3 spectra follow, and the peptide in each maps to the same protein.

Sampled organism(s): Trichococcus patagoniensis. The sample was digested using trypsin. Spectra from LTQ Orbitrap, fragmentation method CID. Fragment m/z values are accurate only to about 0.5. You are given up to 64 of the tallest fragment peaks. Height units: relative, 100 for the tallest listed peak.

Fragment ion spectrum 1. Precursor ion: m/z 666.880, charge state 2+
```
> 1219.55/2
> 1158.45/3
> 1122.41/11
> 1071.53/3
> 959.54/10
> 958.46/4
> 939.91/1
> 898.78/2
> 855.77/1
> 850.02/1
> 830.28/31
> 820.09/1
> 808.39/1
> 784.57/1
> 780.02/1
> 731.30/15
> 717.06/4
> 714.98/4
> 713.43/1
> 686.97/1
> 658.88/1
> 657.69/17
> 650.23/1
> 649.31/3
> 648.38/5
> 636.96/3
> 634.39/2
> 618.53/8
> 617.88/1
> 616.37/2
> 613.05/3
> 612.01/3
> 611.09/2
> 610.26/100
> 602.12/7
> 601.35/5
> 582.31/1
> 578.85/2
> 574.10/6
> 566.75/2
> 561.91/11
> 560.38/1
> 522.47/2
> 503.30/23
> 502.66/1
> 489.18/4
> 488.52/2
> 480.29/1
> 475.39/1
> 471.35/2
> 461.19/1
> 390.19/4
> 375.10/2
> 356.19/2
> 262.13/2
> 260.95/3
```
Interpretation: IPYEVLDKISR
Estimated confidence: secure
Assigned peaks: 356.19 (b3-H2O) | 503.30 (y4) | 561.91 (y9 2+) | 574.10 (a5) | 602.12 (b5) | 610.26 (y10 2+) | 618.53 (y5) | 657.69 (parent-H2O 2+) | 731.30 (y6) | 830.28 (y7 or b7) | 958.46 (b8) | 959.54 (y8) | 1071.53 (b9) | 1122.41 (y9) | 1158.45 (b10)

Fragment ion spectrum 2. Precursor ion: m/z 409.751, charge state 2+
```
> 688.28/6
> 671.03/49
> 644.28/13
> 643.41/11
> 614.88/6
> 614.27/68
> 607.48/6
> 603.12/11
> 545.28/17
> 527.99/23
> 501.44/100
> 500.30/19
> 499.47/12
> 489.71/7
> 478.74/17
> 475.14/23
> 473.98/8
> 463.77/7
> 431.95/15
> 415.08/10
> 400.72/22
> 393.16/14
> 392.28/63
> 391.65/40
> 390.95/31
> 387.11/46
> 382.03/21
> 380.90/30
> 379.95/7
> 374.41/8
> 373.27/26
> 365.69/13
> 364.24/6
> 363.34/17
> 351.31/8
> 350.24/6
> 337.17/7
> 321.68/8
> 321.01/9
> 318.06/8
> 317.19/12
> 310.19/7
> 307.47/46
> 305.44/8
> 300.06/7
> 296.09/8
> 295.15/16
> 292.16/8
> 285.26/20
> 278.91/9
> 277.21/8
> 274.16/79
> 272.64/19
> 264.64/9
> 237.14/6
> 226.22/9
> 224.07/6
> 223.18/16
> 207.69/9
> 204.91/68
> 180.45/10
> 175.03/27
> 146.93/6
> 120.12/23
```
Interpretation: FGLNIVR
Estimated confidence: secure
Assigned peaks: 175.03 (y1) | 204.91 (b2) | 274.16 (y2) | 300.06 (b3-H2O) | 307.47 (y5 2+) | 387.11 (y3) | 400.72 (parent-H2O 2+) | 415.08 (b4-NH3) | 431.95 (b4) | 501.44 (y4) | 545.28 (b5) | 614.27 (y5) | 644.28 (b6) | 671.03 (y6)

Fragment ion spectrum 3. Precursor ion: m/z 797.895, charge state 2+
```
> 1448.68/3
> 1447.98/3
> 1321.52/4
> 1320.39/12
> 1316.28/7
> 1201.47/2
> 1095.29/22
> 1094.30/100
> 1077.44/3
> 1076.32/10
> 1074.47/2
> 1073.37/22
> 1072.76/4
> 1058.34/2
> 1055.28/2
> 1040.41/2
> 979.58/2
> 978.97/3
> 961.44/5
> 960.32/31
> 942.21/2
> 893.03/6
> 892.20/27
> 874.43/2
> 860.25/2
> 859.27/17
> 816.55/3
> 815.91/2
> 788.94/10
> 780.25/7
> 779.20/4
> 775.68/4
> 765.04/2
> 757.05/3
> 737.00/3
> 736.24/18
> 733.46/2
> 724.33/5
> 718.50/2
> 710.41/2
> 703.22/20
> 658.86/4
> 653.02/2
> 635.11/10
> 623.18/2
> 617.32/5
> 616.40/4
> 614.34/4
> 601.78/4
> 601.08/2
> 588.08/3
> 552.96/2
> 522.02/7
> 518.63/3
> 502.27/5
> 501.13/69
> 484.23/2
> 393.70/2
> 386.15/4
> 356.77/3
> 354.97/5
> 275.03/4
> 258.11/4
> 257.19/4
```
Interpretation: FMDKLTGVSDPEQK
Estimated confidence: secure
Assigned peaks: 275.03 (y2) | 501.13 (y4) | 502.27 (y4 13C) | 522.02 (b4) | 635.11 (b5) | 703.22 (y6) | 724.33 (y13 2+) | 736.24 (b6) | 788.94 (parent-H2O 2+) | 859.27 (y8) | 860.25 (y8 13C) | 892.20 (b8) | 893.03 (b8 13C) | 942.21 (y9-H2O) | 960.32 (y9) | 1055.28 (y10-H2O) | 1073.37 (y10) | 1074.47 (y10 13C) | 1076.32 (b10-H2O) | 1094.30 (b10) | 1095.29 (b10 13C) | 1201.47 (y11) | 1320.39 (b12) | 1321.52 (b12 13C)

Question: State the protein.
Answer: GMP synthase [glutamine-hydrolyzing] (guaA, A0A2T5IMV0).

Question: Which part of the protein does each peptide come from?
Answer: FGLNIVR (276-282), FMDKLTGVSDPEQK (289-302), IPYEVLDKISR (480-490).

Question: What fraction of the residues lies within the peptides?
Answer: 32 of the 517 residues, or 6%.